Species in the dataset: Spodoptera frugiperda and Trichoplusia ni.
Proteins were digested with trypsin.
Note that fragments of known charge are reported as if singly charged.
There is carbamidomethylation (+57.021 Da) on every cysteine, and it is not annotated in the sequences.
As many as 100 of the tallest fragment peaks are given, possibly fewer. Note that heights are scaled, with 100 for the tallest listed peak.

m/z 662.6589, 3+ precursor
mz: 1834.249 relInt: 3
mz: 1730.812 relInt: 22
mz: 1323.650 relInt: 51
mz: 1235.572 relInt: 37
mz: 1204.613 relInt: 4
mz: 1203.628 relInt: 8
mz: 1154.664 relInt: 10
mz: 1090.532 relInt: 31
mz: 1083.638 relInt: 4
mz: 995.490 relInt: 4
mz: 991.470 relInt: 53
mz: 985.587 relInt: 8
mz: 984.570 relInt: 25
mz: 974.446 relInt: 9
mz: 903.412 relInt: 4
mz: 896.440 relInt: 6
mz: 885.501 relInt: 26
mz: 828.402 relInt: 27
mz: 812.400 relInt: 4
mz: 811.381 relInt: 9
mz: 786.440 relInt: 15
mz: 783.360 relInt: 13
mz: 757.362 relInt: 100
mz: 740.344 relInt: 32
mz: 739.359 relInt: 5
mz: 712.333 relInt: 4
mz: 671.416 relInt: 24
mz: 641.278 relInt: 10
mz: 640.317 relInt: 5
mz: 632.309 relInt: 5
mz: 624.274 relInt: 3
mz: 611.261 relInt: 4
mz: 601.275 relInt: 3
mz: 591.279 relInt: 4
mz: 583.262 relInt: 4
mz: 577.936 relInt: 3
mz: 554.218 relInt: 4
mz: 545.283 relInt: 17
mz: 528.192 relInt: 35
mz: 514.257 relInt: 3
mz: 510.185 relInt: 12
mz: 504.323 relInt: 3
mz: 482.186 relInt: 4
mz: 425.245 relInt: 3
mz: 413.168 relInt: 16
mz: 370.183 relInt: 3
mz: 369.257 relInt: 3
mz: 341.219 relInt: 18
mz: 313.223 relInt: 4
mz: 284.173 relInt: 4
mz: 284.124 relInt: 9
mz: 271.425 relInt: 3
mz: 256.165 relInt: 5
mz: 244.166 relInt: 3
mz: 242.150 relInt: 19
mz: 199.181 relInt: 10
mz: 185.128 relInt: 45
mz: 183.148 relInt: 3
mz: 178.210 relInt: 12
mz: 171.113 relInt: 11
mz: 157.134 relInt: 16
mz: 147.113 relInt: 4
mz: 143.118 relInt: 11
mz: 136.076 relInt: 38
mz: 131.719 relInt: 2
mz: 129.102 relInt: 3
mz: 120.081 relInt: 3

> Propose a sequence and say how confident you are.
IAAPGEEDIVYAPDFNHK (99%)

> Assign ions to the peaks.
y1 147.113
y2 284.173
y4 545.283
y6 757.362
y7 828.402
y8 991.470
y9 1090.532
y10 1203.628
y15 1730.812
b2 185.128
b3 256.165
b8 783.360
b9 896.440
b10 995.490
y1-18 129.102
y6-18 739.359
y6-17 740.344
y6-18(2+) 370.183
y7-17 811.381
y8-17 974.446
a2 157.134
internal PGE 284.124
internal PGEE 413.168
internal PGEED 528.192
internal PDFNH 611.261
internal PGEEDI 641.278
immonium F 120.081
immonium Y 136.076

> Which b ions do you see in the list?
b2, b3, b8, b9 and b10.

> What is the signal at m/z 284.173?
m/z 284.173 corresponds to y2, i.e. the last 2 residues (HK), charge 1+.